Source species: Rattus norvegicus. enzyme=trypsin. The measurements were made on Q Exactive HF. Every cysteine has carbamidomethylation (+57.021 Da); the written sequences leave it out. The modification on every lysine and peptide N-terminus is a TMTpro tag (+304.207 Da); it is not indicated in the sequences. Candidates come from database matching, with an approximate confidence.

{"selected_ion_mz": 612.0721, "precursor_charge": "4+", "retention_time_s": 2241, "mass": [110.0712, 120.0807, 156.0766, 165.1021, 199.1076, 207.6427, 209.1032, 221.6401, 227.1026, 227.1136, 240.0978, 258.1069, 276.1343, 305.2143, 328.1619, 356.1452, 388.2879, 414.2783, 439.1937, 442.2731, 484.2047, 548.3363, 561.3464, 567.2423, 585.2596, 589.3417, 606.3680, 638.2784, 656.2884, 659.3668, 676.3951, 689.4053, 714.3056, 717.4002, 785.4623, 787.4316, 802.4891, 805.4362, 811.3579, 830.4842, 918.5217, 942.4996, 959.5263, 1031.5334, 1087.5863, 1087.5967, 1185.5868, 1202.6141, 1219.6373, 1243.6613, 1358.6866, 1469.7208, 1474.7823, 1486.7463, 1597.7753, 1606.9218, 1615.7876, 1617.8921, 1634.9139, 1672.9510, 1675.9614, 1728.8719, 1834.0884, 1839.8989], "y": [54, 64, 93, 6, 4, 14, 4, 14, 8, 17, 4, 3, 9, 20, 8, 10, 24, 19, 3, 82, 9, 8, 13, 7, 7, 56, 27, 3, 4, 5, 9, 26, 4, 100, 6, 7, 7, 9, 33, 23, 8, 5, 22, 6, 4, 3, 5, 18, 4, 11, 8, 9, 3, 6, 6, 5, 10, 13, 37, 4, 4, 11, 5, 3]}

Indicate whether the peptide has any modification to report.
The answer is no.

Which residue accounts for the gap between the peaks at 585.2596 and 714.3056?
Observed difference: 129.0460. Matching residue: glutamate (E). Residue mass: 129.0426.

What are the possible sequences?
HFQLEQDKPEEQTAH (very high)

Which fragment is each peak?
156.0766 y1, 227.1136 y2, 328.1619 y3, 585.2596 y5, 714.3056 y6, 811.3579 y7, 1243.6613 y8, 1358.6866 y9, 1486.7463 y10, 1615.7876 y11, 1728.8719 y12, 442.2731 b1, 221.6401 b1^2, 589.3417 b2, 717.4002 b3, 830.4842 b4, 959.5263 b5, 1087.5863 b6, 1202.6141 b7, 1634.9139 b8, 209.1032 y2-H2O, 439.1937 y4-NH3, 1469.7208 y10-NH3, 1597.7753 y11-H2O, 1839.8989 y13-NH3, 942.4996 b5-NH3, 1185.5868 b7-NH3, 1617.8921 b8-NH3, 414.2783 a1, 561.3464 a2, 689.4053 a3, 802.4891 a4, 1606.9218 a8, 199.1076 int. PE-CO, 227.1026 int. PE, 240.0978 int. EQ-H2O, 258.1069 int. EQ, 276.1343 int. FQ, 356.1452 int. PEE, 484.2047 int. PEEQ, 548.3363 int. DK, 656.2884 int. PEEQTA, 676.3951 int. QDK, 805.4362 int. EQDK, 110.0712 imm(H), 120.0807 imm(F), 305.2143 intact tag

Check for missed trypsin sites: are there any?
Missed sites: 0.

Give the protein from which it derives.
Fatty acid synthase (Fasn, P12785), residues 1509 to 1523.

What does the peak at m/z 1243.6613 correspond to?
The ion observed at m/z 1243.6613 is y8. It represents the last 8 residues (KPEEQTAH), charge 1+.

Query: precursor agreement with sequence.
theoretical_mz=612.0718; error=+0.5 ppm.